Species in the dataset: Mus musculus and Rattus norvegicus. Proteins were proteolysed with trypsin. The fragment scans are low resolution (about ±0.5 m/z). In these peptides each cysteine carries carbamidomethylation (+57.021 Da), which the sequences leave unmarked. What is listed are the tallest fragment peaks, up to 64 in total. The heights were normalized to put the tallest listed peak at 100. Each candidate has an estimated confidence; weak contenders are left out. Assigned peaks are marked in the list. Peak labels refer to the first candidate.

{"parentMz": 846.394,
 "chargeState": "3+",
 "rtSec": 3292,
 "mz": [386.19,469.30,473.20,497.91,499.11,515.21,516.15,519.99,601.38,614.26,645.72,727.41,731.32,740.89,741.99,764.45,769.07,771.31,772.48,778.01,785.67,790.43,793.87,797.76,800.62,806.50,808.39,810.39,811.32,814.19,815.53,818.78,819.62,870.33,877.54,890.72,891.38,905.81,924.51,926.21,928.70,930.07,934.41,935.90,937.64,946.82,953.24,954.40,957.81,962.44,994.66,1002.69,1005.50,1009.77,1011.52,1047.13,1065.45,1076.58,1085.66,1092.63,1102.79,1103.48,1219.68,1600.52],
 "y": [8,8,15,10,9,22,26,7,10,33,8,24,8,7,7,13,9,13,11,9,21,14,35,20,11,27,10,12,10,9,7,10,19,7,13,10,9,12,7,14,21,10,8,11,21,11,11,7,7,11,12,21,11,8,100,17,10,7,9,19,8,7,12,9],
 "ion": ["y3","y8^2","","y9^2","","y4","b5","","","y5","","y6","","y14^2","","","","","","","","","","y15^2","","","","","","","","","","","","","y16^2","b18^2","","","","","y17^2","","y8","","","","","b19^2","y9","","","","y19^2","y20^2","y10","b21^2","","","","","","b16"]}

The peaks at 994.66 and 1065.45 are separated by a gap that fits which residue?
The observed gap, 70.79, agrees with the residue mass of alanine (A), 71.04.

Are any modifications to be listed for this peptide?
None to report.

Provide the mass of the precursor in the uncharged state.
It comes to 2536.160 Da, via (m/z − 1.00728) × 3.

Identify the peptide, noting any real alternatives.
SNENAPGSWNGDQDAGPLLVENPR [very strong, 99%]

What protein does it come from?
Neuroligin-3 (Nlgn3, Q8BYM5, Mus musculus), residues 656 to 679; the same sequence is also encoded elsewhere (other genes: 2).

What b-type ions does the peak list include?
b5, b16, b18, b19 and b21.

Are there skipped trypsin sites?
Missed cleavages: none.